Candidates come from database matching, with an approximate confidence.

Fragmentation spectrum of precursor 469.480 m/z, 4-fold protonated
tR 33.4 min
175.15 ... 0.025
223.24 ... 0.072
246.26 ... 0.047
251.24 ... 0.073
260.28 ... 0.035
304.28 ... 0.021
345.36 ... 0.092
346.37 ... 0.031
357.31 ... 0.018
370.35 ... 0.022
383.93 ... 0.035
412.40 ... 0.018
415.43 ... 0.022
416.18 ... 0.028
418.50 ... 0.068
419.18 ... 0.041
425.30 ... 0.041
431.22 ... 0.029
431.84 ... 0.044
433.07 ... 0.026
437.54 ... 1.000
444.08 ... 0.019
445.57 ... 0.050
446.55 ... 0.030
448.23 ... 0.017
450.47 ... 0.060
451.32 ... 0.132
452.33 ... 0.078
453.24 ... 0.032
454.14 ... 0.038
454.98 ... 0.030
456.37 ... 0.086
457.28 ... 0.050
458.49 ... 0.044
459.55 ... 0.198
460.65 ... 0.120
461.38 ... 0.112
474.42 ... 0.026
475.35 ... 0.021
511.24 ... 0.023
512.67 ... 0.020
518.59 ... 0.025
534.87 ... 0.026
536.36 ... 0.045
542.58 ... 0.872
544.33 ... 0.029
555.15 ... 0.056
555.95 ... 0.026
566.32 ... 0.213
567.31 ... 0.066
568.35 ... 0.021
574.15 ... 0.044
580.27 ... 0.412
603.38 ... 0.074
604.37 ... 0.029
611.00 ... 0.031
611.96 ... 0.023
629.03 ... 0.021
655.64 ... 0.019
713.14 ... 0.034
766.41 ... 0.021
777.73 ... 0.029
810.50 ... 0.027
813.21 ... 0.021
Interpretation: HIAEDSD[Carbamidomethyl]RKYEEVAR (0.60); else HIAEDSDRK[Carbamidomethyl]YEEVAR (0.10)
Measured neutral mass: 1873.891 Da
Matched peaks (top candidate): 175.15 y1+ | 246.26 y2+ | 345.36 y3+ | 474.42 y4+ | 603.38 y5+ | 766.41 y6+ | 437.54 y10+++ | 542.58 y13+++ | 580.27 y14+++ | 251.24 b2+ | 451.32 b4+ | 566.32 b5+ | 456.37 y4-H2O+ | 304.28 b3-H2O+ | 223.24 a2+ | 567.31 b5+ isotope | 604.37 y5+ isotope

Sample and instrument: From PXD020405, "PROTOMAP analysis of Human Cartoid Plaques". The analysed material came from Homo sapiens. Conditions of this sample: material: carotid atherosclerotic plaque tissue; clinical group: carotid atherosclerosis; method: SDS-PAGE in-gel tryptic digest, label-free LC-MS/MS; fraction: gel band 14. enzyme=trypsin. Fragmentation method: CID. Expect fragment mass errors of up to 0.5 m/z.